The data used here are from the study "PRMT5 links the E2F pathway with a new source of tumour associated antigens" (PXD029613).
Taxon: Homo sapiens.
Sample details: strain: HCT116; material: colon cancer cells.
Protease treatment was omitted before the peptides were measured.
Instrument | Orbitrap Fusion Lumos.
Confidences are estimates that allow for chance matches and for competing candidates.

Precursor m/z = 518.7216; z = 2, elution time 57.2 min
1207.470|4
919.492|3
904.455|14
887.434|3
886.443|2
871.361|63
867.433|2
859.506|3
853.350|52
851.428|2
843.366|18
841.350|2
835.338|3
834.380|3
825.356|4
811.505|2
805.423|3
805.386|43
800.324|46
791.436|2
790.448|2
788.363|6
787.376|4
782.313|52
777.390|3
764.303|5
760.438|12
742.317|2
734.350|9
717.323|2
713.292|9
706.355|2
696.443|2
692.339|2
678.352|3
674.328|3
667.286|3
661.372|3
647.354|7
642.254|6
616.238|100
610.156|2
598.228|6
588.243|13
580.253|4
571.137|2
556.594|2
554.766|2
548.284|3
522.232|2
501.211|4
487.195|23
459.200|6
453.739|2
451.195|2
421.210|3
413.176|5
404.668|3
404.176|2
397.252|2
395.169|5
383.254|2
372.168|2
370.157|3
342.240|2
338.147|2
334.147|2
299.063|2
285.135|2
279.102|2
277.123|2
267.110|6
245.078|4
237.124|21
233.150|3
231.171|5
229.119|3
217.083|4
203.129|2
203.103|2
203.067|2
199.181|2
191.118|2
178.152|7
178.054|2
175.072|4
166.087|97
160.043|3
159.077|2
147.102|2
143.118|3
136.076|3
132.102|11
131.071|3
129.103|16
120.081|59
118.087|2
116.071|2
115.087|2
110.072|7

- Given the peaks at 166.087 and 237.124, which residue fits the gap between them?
  A difference of 71.037 is observed; it matches alanine (A), residue mass 71.037.

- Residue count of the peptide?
  The peptide is 9 residues long.

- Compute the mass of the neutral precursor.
  The m/z less the proton mass (1.00728), all multiplied by 2, is 1035.429 Da.

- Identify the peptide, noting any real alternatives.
  DSFHEPSAF, 0.99

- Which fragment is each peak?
  - immonium H, 110.072
- immonium F, 120.081
- internal SA, 159.077
- y1, 166.087
- a2, 175.072
- b2, 203.067
- y2, 237.124
- internal HE, 267.110
- internal FH, 285.135
- internal SFH, 372.168
- y4, 421.210
- internal HEPS, 451.195
- a4, 459.200
- b4, 487.195
- internal SFHE, 501.211
- a5, 588.243
- b5-H2O, 598.228
- b5, 616.238
- b6, 713.292
- b7-H2O, 782.313
- b7, 800.324
- y7, 834.380
- a8, 843.366
- b8-H2O, 853.350
- b8, 871.361
Another precursor seems to contribute: QEHPELAVL [z=2] - y1 132.102, y2 231.171, b3 395.169, b6 734.350, b7 805.386, b8 904.455